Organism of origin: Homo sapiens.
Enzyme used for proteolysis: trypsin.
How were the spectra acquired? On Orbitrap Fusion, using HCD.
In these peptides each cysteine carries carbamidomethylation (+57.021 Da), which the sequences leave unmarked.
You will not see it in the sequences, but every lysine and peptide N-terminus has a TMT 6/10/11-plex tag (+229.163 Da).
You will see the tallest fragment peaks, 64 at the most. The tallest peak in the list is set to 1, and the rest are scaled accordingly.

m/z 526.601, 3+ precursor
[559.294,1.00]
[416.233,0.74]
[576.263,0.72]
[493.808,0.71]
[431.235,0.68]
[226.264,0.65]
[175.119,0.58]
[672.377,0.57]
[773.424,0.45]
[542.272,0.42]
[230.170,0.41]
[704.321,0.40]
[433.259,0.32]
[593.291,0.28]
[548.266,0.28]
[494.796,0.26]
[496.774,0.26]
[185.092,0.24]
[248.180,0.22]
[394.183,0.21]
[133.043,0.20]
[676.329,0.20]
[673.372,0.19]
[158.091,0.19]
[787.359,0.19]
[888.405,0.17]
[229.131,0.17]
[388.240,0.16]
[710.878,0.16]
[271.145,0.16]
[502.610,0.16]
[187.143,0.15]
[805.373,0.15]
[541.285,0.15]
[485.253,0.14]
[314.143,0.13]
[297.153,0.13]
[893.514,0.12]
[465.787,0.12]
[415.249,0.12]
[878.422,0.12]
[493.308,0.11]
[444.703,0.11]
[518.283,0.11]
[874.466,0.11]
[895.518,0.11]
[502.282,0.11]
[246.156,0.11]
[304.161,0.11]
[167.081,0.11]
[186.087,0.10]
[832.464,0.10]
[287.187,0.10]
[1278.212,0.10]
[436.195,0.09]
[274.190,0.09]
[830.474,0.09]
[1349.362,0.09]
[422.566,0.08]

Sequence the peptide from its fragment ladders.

Precursor m/z = 526.601, charge = 3+, neutral mass = 1576.781 Da.

The y series goes from the C-terminus, and its starting value is water plus a proton (19.018):
y1 175.119: +156.101 = R
y2 246.156: +71.037 = A
y4 431.235: +185.079 = perhaps A + N, or G + Q (order unknown)
y5 559.294: +128.059 = Q
y6 672.377: +113.083 = L/I
y7 773.424: +101.047 = T
y8 874.466: +101.042 = T
The gap from the last y ion to the whole peptide (MH+) is 703.32, which corresponds to an unread stretch

We read the b series from the N-terminus, starting from a proton (1.007):
b? 416.233: +415.226 = perhaps W, or A + D, or E + G, after taking off the terminal +229.16 (order unknown)
b? 576.263: +160.030 = C(+57.02)
b? 704.321: +128.058 = Q
b? 805.373: +101.052 = T

Reading, N- to C-terminus: <415.226>CQTTLQ<185.079>AR (unresolved stretches are given as masses). L = Leu or Ile.

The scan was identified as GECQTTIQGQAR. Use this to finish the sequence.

The gap of 415.226 is (tmt)-GE, calculated 415.227.
The gap of 185.079 is GQ, calculated 185.080.
Calculated mass 1576.783 Da; observed 1576.781 Da.

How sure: confident, 99%
Annotation:
133.043,Imm-C(cam)
158.091,y1-NH3
175.119,y1
186.087,internal QG
229.131,y2-NH3
230.170,whole tag
246.156,y2
314.143,internal QGQ
388.240,a2
416.233,b2
431.235,y4
542.272,y5-NH3
548.266,a3
559.294,y5
576.263,b3
672.377,y6
676.329,a4
704.321,b4
773.424,y7
787.359,b5-H2O
805.373,b5
874.466,y8
888.405,b6-H2O